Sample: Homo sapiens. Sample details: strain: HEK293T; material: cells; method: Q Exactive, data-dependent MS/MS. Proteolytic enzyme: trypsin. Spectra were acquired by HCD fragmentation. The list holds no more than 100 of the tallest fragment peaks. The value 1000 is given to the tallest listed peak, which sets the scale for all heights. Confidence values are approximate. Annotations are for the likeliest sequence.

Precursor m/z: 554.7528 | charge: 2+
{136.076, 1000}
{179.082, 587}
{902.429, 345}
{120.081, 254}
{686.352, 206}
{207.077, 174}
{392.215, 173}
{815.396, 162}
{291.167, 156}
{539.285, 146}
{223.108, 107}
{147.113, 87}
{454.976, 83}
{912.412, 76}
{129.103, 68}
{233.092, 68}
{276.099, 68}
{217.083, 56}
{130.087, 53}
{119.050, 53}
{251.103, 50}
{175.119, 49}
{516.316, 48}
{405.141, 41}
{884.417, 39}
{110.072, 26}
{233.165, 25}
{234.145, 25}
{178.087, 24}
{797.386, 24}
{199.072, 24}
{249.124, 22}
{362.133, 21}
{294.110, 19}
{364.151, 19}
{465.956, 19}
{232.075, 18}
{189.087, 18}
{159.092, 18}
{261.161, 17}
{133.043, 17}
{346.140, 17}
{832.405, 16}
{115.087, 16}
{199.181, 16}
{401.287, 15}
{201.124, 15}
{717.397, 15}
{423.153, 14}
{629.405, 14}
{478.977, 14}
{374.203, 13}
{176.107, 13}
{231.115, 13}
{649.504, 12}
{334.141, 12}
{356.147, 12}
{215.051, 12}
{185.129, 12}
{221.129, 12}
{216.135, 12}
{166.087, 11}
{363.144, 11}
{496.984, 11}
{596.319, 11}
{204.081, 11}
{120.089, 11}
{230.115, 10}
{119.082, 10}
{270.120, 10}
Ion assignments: 147.113 (y1+); 234.145 (y2+); 291.167 (y3+); 392.215 (y4+); 539.285 (y5+); 686.352 (y6+); 815.396 (y7+); 902.429 (y8+); 207.077 (b1+); 294.110 (b2+); 423.153 (b3+); 129.103 (y1-H2O+); 130.087 (y1-NH3+); 216.135 (y2-H2O+); 374.203 (y4-H2O+); 797.386 (y7-H2O+); 884.417 (y8-H2O+); 276.099 (b2-H2O+); 405.141 (b3-H2O+); 179.082 (a1+); 189.087 (int. SE-CO); 199.072 (int. SE-H2O); 217.083 (int. SE); 221.129 (int. FT-CO); 231.115 (int. FT-H2O); 249.124 (int. FT); 346.140 (int. SEF-H2O); 364.151 (int. SEF); 120.081 (immonium F); 136.076 (immonium Y)
Proposed peptide: [+43.0058]-YSEFFTGSK
Match confidence: confident, 99%
Formula: C51H69N11O17
Monoisotopic mass: 1107.4873 Da
Precursor mass error: +3.4 ppm
Protein: 45 kDa calcium-binding protein (SDF4, Q9BRK5)
Location: 342-350
Order not shown by the fragments: none